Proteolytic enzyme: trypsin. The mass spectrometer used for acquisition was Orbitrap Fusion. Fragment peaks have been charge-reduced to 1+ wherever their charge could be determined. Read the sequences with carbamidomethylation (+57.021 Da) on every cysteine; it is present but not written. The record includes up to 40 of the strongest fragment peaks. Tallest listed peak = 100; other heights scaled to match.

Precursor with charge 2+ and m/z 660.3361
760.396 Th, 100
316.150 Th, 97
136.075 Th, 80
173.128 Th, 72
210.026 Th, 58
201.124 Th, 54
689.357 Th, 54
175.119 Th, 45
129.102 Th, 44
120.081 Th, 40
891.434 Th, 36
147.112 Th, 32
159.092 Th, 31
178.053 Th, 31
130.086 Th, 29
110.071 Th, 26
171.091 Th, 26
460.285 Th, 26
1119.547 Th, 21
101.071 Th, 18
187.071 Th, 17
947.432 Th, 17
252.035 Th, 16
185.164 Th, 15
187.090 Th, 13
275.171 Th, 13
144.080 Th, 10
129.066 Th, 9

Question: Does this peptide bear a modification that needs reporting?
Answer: No, none to report.

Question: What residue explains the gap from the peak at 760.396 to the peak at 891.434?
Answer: They sit 131.038 apart, and that matches methionine (M) (residue mass 131.040).

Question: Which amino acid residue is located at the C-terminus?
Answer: That is arginine (R).

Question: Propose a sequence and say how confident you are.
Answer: SLDLMAGGDLTAR
Est. probability: 0.99

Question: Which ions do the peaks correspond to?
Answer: 101.071 [internal-AG-CO] | 129.066 [internal-AG] | 173.128 [a2] | 175.119 [y1] | 201.124 [b2] | 316.150 [b3] | 460.285 [y4] | 689.357 [y7] | 760.396 [y8] | 891.434 [y9] | 1119.547 [y11]

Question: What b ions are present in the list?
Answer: b2 and b3.

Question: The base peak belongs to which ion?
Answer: The identity of the m/z 760.396 peak is y8: the last 8 residues (AGGDLTAR), charge 1+.

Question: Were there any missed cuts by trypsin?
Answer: No site was missed.